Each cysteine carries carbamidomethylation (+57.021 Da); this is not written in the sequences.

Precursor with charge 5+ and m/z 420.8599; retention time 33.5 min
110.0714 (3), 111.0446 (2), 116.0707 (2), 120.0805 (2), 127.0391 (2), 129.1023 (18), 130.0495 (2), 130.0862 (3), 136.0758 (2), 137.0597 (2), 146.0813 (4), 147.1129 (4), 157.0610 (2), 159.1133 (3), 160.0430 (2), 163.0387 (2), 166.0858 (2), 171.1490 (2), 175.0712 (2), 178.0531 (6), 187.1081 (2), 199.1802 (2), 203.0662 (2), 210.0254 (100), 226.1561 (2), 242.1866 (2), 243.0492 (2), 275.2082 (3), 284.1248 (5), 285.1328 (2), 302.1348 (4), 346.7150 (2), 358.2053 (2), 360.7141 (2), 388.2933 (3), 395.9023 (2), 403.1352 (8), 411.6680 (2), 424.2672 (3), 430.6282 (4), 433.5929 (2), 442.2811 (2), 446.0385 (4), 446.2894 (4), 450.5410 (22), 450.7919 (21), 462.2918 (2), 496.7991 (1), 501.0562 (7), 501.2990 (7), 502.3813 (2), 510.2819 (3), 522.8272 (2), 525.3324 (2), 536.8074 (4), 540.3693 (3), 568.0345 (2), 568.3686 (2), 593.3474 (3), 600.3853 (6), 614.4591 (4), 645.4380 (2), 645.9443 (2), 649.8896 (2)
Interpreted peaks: y1 (147.1129); y2 (275.2082); y3 (388.2933); y5 (614.4591); y9++ (540.3693); y11++ (645.4380); y11+++ (430.6282); y13+++ (525.3324); y14+++ (568.0345); y15+++ (600.3853); b2 (187.1081); b3 (302.1348); y1-H2O (129.1023); y1-NH3 (130.0862); b3-H2O (284.1248); a2 (159.1133); imm. H (110.0714); imm. F (120.0805); y14+++ 13C (568.3686); y11++ 13C (645.9443)
Best candidate: VSDPKFHPLHSKIIIIKK (almost certain, 99%)
Modifications: none
Mass error: +0.6 ppm
Explained intensity: 24%
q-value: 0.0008
Protein: Insulin-like growth factor-binding protein 3 (IGFBP3, P17936)
Position in protein: 160-177
Species: Homo sapiens
Neutral mass: 2099.263 Da
Order not fixed by the main ion series: V1-S2, F6-H7, P8-L9, H10-I13

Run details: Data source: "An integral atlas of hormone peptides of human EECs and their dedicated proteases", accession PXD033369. The sample was obtained from Homo sapiens. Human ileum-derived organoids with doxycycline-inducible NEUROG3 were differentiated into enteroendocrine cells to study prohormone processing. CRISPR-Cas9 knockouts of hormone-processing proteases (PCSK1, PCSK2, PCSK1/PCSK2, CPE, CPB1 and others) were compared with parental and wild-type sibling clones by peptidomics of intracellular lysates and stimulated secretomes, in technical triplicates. The peptides under study were measured in the absence of a protease digestion step. Instrument of acquisition: Orbitrap Exploris 480.